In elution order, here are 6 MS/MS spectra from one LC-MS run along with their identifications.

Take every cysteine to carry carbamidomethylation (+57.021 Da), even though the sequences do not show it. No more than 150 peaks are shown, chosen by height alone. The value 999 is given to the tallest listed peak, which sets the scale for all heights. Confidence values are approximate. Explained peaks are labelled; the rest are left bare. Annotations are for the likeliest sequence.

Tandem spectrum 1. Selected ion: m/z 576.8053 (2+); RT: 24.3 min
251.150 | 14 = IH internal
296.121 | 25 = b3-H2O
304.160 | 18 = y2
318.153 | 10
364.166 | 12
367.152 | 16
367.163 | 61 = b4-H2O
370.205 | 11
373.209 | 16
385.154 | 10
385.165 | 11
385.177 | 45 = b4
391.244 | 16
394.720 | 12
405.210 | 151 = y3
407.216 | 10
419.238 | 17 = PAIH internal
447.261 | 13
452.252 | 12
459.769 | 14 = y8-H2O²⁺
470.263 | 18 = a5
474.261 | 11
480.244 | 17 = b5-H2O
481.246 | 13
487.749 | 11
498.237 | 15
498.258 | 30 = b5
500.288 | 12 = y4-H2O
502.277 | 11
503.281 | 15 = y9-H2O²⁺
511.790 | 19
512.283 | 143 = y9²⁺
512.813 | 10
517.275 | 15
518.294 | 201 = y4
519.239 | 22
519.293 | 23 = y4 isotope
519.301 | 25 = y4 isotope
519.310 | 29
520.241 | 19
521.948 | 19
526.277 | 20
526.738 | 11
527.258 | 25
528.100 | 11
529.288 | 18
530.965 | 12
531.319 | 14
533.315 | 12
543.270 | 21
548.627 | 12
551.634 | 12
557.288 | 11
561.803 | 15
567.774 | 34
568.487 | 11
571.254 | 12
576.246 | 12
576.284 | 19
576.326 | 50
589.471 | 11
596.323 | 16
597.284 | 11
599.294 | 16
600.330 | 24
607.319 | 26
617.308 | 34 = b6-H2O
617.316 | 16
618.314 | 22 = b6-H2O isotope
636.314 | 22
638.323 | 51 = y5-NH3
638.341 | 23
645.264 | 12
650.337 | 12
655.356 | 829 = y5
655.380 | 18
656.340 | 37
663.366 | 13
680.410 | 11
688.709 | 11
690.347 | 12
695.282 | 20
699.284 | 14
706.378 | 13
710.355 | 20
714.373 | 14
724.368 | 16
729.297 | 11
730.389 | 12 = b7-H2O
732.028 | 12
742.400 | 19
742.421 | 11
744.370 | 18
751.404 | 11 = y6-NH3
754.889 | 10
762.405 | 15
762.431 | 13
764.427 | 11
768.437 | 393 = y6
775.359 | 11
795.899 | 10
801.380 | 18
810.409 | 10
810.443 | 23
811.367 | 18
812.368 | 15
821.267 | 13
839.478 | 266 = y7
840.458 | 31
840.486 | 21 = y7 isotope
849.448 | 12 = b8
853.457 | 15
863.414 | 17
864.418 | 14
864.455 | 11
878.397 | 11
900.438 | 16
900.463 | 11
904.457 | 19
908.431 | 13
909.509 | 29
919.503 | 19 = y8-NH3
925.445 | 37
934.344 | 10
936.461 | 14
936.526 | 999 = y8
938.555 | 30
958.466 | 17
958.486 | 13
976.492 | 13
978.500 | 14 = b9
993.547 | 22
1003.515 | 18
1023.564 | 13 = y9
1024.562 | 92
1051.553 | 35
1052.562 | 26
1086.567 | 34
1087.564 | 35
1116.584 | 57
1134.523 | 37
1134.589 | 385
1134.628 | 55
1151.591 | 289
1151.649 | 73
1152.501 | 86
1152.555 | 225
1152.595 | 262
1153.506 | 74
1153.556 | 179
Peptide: ESPAIHITER
Assignment confidence: confident, 99%
Formula: C49H81N15O17
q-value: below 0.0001
Stretches of unproven order: none

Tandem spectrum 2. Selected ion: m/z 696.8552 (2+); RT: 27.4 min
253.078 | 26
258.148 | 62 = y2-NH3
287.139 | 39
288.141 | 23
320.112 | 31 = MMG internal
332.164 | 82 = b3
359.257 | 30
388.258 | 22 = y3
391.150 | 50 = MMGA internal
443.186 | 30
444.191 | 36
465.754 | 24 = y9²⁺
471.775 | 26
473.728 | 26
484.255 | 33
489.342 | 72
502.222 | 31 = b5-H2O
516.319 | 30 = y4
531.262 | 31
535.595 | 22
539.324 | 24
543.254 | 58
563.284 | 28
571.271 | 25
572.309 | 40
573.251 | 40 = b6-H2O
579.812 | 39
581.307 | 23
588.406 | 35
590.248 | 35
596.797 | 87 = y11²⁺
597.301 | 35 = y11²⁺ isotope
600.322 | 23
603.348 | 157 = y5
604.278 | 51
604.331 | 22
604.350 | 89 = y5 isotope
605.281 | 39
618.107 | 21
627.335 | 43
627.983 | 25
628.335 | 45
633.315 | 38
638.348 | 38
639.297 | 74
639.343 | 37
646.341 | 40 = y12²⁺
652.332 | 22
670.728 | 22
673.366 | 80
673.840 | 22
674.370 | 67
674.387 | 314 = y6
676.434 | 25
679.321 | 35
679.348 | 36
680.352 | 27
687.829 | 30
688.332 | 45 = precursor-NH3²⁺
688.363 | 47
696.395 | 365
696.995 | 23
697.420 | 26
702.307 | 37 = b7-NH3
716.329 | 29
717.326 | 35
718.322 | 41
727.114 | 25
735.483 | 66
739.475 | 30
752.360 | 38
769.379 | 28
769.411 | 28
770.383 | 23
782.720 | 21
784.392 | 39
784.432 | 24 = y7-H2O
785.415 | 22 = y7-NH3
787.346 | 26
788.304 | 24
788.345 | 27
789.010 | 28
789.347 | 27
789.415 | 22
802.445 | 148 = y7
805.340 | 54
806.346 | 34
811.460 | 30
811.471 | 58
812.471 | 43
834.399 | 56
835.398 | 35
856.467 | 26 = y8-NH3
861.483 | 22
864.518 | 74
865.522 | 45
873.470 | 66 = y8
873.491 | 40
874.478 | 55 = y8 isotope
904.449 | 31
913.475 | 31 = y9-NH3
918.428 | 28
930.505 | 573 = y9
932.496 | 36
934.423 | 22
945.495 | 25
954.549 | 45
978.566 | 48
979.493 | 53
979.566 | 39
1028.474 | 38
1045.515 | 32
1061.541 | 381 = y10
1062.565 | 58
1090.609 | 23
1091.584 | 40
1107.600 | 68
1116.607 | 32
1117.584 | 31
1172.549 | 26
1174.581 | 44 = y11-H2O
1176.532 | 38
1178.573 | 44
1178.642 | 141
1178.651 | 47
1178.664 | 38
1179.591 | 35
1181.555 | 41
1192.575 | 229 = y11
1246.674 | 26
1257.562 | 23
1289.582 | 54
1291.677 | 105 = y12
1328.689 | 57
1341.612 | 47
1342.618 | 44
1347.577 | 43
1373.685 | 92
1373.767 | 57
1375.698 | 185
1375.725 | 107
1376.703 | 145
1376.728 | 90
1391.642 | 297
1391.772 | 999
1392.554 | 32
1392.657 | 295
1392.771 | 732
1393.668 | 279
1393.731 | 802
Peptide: TVMMGAQASQIQK
Assignment confidence: confident, 99%
Formula: C57H101N17O19S2
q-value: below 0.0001
Stretches of unproven order: I11-K13
Looks chimeric with: TNAENEFVTIKK, charge 2, m/z 697.37; its peaks: y4 (489.342) | y6 (735.483) | y7 (864.518) | y8 (978.566) | y10 (1178.642)

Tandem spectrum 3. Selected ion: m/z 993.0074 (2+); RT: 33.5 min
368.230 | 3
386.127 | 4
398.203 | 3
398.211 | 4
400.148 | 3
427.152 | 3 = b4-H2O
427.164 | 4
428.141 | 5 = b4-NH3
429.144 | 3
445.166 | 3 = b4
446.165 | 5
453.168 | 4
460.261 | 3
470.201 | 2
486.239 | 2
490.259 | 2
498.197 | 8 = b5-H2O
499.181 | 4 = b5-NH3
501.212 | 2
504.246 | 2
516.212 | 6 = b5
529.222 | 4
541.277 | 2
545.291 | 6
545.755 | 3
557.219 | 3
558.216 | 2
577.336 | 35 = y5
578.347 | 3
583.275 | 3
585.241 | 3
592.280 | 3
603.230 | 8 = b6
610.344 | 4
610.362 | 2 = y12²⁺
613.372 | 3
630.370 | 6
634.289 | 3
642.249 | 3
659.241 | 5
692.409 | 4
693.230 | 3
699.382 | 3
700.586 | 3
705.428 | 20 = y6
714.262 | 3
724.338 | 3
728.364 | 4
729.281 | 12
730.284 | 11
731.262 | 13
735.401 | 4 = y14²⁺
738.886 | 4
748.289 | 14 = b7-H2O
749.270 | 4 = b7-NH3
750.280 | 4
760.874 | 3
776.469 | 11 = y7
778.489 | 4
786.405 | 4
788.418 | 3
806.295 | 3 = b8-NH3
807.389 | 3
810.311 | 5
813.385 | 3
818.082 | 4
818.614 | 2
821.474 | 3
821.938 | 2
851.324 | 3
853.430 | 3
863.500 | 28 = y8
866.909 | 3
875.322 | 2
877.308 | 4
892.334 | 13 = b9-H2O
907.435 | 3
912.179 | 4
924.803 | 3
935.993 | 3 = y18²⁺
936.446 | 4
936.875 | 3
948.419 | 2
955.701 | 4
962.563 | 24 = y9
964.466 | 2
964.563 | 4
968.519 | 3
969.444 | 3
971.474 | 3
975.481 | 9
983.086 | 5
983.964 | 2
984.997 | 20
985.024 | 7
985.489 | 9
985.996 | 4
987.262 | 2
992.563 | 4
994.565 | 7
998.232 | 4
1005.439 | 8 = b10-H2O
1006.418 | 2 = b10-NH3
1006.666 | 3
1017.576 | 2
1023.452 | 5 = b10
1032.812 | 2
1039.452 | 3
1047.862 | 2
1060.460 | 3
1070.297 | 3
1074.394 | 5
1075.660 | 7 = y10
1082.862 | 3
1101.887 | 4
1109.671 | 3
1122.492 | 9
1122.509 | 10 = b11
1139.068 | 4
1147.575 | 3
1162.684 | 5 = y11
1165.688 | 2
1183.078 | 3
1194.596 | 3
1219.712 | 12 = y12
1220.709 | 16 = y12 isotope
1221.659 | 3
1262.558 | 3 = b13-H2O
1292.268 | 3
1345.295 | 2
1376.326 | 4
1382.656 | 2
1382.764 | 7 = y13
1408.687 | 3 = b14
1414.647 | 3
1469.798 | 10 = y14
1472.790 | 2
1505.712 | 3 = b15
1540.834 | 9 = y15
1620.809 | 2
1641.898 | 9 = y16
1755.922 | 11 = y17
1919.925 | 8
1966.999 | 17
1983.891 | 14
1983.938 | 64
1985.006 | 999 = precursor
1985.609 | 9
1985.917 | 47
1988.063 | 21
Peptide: NDNTASYGSIVSAKPIGYK
Assignment confidence: fairly confident, 90%
Formula: C87H137N23O30
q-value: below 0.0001
Stretches of unproven order: I16-K19

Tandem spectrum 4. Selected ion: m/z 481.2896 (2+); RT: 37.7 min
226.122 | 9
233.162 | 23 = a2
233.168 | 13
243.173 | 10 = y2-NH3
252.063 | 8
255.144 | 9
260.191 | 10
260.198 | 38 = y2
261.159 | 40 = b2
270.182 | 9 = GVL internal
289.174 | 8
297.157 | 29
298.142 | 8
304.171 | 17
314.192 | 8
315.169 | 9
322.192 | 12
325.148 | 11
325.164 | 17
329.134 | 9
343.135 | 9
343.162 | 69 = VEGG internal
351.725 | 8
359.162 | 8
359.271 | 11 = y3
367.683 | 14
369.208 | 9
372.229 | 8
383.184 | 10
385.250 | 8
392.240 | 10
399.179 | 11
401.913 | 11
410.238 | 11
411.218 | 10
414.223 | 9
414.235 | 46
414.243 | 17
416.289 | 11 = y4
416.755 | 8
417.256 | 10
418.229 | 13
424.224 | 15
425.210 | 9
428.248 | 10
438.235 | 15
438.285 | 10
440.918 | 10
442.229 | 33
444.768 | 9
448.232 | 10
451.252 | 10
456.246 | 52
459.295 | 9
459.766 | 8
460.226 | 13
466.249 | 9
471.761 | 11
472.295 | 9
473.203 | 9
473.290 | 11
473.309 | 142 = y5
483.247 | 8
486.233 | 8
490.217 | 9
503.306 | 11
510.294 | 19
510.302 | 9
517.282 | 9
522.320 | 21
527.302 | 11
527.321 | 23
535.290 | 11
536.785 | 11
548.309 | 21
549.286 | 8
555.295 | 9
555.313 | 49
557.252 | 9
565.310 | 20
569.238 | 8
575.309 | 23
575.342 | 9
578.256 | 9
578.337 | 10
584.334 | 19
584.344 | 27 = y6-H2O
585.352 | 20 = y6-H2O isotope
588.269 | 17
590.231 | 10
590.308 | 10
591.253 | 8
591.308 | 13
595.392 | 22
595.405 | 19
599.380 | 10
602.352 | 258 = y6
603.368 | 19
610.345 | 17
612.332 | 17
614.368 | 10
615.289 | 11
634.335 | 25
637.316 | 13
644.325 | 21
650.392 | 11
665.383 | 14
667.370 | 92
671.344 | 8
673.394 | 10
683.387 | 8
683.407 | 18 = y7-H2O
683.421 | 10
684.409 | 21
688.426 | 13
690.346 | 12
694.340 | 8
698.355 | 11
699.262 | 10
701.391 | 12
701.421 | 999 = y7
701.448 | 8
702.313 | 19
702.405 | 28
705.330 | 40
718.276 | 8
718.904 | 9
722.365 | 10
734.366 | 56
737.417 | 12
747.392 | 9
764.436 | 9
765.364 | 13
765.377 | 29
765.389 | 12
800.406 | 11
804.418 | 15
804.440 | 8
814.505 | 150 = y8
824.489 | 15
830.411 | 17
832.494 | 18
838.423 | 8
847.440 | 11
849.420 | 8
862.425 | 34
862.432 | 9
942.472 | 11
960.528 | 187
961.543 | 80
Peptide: FIVEGGVLK
Assignment confidence: confident, 99%
Formula: C46H76N10O12
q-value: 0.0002
Stretches of unproven order: L8-K9

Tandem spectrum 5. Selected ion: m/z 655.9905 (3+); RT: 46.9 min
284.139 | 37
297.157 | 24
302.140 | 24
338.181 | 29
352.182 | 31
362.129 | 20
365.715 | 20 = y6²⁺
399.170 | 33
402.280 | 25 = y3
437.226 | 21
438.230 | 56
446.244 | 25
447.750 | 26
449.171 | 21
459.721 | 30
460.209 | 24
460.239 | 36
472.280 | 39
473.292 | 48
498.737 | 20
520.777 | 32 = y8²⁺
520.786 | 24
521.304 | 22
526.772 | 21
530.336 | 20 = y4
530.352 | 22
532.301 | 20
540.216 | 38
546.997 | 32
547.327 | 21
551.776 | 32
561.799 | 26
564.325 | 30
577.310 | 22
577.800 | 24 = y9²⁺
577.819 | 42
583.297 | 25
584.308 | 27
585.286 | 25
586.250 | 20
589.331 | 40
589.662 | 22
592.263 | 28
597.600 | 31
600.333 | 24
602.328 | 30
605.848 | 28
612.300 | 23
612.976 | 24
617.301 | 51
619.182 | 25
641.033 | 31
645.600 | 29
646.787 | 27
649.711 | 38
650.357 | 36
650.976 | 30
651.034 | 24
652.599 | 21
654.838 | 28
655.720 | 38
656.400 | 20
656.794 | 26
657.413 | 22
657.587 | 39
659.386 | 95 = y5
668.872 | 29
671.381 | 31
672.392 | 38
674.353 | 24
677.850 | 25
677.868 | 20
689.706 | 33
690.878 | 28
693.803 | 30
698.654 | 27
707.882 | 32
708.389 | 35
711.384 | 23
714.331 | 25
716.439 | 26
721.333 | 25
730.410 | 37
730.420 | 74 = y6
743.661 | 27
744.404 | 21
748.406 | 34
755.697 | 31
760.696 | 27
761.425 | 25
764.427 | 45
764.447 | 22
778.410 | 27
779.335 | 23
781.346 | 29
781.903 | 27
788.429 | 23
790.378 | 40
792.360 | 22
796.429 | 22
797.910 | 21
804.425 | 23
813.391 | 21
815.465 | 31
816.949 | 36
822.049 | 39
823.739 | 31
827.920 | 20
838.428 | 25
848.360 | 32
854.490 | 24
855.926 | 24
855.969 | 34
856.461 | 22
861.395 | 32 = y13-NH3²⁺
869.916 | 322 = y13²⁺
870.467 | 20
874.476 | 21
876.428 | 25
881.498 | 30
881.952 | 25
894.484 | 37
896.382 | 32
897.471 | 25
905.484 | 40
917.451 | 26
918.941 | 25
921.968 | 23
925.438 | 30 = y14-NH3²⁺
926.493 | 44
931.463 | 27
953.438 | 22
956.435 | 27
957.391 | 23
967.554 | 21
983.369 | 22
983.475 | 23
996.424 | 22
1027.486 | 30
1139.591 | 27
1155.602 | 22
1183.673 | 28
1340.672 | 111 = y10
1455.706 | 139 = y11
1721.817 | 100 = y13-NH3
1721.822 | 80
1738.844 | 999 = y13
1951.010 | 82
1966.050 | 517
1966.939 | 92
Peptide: VQPWDWNFYAEQVRK
Assignment confidence: confident, 99%
Formula: C93H128N24O24
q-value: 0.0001
Stretches of unproven order: V1-Q2, P3-W4, F8-Y9, V13-K15

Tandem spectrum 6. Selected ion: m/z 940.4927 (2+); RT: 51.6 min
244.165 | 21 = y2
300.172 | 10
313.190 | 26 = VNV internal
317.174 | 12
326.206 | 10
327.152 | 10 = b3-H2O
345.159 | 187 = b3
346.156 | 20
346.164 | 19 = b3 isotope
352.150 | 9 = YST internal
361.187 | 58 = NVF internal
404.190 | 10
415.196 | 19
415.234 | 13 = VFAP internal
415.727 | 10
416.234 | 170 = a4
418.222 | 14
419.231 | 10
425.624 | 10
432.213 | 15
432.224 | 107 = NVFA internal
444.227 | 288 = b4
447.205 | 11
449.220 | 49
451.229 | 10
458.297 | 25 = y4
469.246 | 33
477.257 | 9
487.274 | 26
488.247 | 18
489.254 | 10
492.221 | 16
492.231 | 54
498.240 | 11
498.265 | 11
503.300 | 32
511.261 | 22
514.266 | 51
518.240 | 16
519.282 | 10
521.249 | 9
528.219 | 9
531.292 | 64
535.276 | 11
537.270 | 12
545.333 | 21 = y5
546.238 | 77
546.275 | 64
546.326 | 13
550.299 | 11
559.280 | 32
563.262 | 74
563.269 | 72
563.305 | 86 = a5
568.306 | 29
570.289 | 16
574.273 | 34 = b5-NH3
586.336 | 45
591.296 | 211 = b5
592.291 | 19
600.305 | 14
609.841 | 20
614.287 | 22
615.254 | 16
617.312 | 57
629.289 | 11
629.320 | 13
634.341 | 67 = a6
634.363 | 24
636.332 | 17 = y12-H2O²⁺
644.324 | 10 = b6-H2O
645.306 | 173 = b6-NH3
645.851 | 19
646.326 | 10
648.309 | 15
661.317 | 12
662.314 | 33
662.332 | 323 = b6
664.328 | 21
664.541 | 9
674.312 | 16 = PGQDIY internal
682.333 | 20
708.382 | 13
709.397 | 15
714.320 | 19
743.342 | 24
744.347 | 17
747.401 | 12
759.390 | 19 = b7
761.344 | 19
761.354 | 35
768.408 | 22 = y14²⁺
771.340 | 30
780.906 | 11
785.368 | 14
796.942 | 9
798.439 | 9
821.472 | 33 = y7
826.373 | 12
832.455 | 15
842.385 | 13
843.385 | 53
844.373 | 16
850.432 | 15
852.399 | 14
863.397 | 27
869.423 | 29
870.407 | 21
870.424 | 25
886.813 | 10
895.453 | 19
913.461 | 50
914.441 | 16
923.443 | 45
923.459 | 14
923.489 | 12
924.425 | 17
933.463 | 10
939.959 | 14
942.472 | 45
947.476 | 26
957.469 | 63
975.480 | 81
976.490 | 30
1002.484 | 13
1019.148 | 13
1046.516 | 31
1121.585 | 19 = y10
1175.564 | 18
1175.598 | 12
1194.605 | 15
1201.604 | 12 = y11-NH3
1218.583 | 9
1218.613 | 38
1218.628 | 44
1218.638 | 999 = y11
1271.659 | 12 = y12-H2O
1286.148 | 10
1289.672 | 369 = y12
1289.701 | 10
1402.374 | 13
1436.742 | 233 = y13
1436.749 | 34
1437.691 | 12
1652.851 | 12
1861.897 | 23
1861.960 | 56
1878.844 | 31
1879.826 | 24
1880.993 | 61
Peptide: MVNVFAPGQDIYSTIPK
Assignment confidence: confident, 99%
Formula: C86H134N20O25S
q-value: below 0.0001
Stretches of unproven order: M1-N3, G8-D10, I11-Y12, T14-I15, P16-K17

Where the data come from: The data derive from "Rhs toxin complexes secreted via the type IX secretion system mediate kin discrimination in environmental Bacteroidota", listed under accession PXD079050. The sample derives from Chryseobacterium nematophagum. Experimental condition: material: culture supernatant (secreted proteins); time: overnight culture; extract: TCA precipitation. Protein cleavage by trypsin. The mass spectrometer was timsTOF HT.